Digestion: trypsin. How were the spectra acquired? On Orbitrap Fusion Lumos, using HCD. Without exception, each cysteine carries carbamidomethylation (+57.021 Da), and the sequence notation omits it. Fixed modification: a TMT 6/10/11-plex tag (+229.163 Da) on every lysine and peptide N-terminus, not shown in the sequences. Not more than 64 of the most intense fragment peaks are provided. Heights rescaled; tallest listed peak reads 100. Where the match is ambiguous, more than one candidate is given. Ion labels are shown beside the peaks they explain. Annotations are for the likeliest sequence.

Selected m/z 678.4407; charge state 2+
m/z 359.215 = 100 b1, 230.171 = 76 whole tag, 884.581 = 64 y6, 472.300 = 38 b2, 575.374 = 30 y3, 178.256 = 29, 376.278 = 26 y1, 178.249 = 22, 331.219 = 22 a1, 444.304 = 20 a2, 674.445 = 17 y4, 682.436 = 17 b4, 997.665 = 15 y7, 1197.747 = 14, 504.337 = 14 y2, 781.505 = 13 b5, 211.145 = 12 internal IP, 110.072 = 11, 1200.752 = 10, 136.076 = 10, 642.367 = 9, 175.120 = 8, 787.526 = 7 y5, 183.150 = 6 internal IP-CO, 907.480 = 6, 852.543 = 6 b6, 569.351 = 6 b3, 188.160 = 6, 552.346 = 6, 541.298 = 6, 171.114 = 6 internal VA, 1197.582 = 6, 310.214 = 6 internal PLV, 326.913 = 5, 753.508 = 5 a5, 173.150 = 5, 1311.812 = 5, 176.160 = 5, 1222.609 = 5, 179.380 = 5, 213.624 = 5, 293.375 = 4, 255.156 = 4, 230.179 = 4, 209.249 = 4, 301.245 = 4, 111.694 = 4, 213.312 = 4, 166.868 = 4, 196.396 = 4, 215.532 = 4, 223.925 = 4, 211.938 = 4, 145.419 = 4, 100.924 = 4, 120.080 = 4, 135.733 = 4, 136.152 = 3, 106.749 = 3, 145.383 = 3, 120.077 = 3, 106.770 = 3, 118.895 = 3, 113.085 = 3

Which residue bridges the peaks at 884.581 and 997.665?
Spacing 113.084 -> leucine or isoleucine (L/I), residue mass 113.084.

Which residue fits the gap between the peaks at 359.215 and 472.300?
It works out to 113.085, which fits leucine or isoleucine (L/I) (residue mass 113.084).

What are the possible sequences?
EIPLVAQK (very high)

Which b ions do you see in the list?
b1, b2, b3, b4, b5 and b6.